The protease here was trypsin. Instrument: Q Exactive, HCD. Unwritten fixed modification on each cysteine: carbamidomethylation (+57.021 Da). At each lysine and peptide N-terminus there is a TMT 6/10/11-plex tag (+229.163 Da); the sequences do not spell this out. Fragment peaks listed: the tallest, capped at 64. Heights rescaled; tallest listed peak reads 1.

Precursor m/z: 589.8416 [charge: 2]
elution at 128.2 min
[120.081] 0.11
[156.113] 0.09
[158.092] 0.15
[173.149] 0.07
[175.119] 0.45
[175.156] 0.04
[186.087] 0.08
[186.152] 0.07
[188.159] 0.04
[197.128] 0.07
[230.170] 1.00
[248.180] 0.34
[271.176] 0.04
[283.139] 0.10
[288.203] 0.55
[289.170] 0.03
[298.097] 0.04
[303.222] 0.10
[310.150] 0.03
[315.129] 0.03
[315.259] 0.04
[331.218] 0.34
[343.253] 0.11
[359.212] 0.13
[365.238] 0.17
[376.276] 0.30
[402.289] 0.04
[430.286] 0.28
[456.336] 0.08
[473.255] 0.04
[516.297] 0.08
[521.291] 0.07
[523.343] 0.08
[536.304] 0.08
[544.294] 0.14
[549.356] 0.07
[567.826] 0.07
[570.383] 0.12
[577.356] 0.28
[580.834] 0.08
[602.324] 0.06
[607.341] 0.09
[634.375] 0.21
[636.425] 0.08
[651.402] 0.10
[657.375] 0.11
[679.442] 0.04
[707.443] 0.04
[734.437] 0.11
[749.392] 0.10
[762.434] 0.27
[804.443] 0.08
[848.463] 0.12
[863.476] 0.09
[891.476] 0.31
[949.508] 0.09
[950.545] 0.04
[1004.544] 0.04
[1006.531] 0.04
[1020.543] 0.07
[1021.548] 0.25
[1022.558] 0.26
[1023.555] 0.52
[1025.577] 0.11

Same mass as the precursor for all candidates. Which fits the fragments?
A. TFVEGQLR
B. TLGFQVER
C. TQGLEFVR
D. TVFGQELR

Answer: D
How many b and y ions does each candidate match? 8 for A, 4 for B, 5 for C and 11 for D.

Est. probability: 99%
Matched peaks: [(120.081, "imm(F)"), (158.092, "y1-NH3"), (175.119, "y1"), (230.170, "intact tag"), (271.176, "y2-NH3"), (288.203, "y2"), (303.222, "a1"), (315.129, "int. GQE"), (331.218, "b1"), (402.289, "a2"), (430.286, "b2"), (549.356, "a3"), (577.356, "b3"), (580.834, "parent-H2O 2+"), (602.324, "y5"), (634.375, "b4"), (734.437, "a5"), (749.392, "y6"), (762.434, "b5"), (848.463, "y7"), (863.476, "a6"), (891.476, "b6")]